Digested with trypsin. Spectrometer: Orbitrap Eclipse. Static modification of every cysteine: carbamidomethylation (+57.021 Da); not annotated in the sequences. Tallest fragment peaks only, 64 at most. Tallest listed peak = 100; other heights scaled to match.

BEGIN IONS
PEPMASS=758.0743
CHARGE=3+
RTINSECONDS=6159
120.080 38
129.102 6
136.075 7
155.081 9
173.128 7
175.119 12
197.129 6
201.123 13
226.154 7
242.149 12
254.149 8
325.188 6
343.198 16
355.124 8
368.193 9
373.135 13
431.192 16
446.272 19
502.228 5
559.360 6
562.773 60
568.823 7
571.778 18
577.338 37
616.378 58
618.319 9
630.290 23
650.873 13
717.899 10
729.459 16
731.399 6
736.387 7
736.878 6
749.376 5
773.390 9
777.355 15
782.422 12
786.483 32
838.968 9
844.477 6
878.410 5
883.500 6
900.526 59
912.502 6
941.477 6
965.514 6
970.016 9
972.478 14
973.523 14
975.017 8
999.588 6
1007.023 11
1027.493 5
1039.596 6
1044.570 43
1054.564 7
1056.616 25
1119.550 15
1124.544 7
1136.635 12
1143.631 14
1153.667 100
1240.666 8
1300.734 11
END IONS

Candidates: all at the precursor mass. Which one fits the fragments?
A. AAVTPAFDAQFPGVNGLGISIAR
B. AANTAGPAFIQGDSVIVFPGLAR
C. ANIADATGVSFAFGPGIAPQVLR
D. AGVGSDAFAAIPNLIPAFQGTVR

The answer is AAVTPAFDAQFPGVNGLGISIAR, option A. For the b and y ions, the match counts are 19 for A, 1 for B, 1 for C and 1 for D.

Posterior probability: 0.99
Fragment matches: immonium F 120.080, PG internal 155.081, VT-CO internal 173.128, y1+ 175.119, VT internal 201.123, b3+ 242.149, PGV internal 254.149, b4-H2O+ 325.188, b4+ 343.198, PGVN internal 368.193, PAFD internal 431.192, y4+ 446.272, PAFDA internal 502.228, y5+ 559.360, y12-NH3++ 568.823, y12++ 577.338, y6+ 616.378, PAFDAQ internal 630.290, y13++ 650.873, y7+ 729.459, b8+ 773.390, y8+ 786.483, y9-NH3+ 883.500, y9+ 900.526, y19++ 965.514, b10+ 972.478, y10+ 999.588, y20-H2O++ 1007.023, y11-NH3+ 1039.596, y11+ 1056.616, b11+ 1119.550, y12-NH3+ 1136.635, y12+ 1153.667, y13+ 1300.734